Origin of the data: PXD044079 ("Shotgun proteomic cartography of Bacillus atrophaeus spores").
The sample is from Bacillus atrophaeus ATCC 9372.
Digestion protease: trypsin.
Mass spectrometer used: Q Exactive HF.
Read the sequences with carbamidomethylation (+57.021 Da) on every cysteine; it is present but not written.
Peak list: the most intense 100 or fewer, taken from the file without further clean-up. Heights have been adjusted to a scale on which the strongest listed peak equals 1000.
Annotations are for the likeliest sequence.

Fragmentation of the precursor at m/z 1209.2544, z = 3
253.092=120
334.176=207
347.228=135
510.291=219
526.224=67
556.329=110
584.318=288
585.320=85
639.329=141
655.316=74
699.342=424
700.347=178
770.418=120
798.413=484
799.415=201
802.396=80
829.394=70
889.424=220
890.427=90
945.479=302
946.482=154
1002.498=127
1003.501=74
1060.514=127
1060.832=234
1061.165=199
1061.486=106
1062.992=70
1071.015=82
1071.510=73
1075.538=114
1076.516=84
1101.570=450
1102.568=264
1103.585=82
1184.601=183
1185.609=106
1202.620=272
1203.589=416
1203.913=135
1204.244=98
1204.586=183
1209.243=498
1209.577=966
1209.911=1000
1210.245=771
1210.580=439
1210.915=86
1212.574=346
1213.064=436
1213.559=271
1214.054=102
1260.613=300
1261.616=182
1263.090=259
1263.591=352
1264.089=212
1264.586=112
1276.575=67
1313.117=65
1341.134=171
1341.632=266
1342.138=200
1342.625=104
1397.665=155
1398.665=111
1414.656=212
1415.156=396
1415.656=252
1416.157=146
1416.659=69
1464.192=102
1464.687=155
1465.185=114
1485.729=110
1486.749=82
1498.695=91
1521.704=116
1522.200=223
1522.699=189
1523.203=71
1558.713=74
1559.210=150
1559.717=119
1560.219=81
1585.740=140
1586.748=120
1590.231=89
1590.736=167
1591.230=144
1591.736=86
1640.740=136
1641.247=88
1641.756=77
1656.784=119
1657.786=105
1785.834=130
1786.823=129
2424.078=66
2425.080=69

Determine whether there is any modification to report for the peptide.
No modifications to list.

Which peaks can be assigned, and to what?
347.228	y3
510.291	y4
639.329	y5
802.396	y6
889.424	y7
1075.538	y9
1203.589	y10
1260.613	y11
1397.665	y12
1498.695	y13
1585.740	y14
1656.784	y15
1785.834	y16
1071.015	y19 2+
2424.078	y22
1212.574	y22 2+
1263.090	y23 2+
1341.134	y25 2+
1414.656	y26 2+
1464.192	y27 2+
1521.704	y28 2+
1590.231	y29 2+
334.176	b3
584.318	b5
699.342	b6
798.413	b7
945.479	b8
1002.498	b9
1101.570	b10
1202.620	b11
1485.729	b14
1558.713	b29 2+
1184.601	b11-H2O
770.418	a7
1209.243	prec 3+
253.092	internal HD
526.224	internal PADQN
585.320	b5 M+1
700.347	b6 M+1
799.415	b7 M+1
890.427	y7 M+1
946.482	b8 M+1
1003.501	b9 M+1
1071.510	y19 2+ M+1
1102.568	b10 M+1
1185.609	b11-H2O M+1
1204.586	y10 M+1
1209.577	prec 3+ M+1
1209.911	prec 3+ M+2
1210.245	prec 3+ M+3
1261.616	y11 M+1
1263.591	y23 2+ M+1
1264.089	y23 2+ M+2
1264.586	y23 2+ M+3
1341.632	y25 2+ M+1
1342.138	y25 2+ M+2
1398.665	y12 M+1
1415.156	y26 2+ M+1
1415.656	y26 2+ M+2
1416.157	y26 2+ M+3
1464.687	y27 2+ M+1
1465.185	y27 2+ M+2
1522.200	y28 2+ M+1
1522.699	y28 2+ M+2
1523.203	y28 2+ M+3
1559.210	b29 2+ M+1
1559.717	b29 2+ M+2
1560.219	b29 2+ M+3
1586.748	y14 M+1
1590.736	y29 2+ M+1
1591.230	y29 2+ M+2
1591.736	y29 2+ M+3
1657.786	y15 M+1
1786.823	y16 M+1
2425.080	y22 M+1

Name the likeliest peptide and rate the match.
YGLIHDVFGVTPADQNIEASTHGQSVSYEYISK, probability 99%

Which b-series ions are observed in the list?
b3, b5, b6, b7, b8, b9, b10, b11, b14 and b29.

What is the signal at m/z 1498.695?
The peak at m/z 1498.695 belongs to y13, i.e. the last 13 residues (THGQSVSYEYISK), charge 1+.

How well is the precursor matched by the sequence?
A theoretical m/z of 1209.2530 puts the error at +1.1 ppm.

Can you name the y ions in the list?
y3, y4, y5, y6, y7, y9, y10, y11, y12, y13, y14, y15, y16, y19, y22, y23, y25, y26, y27, y28 and y29.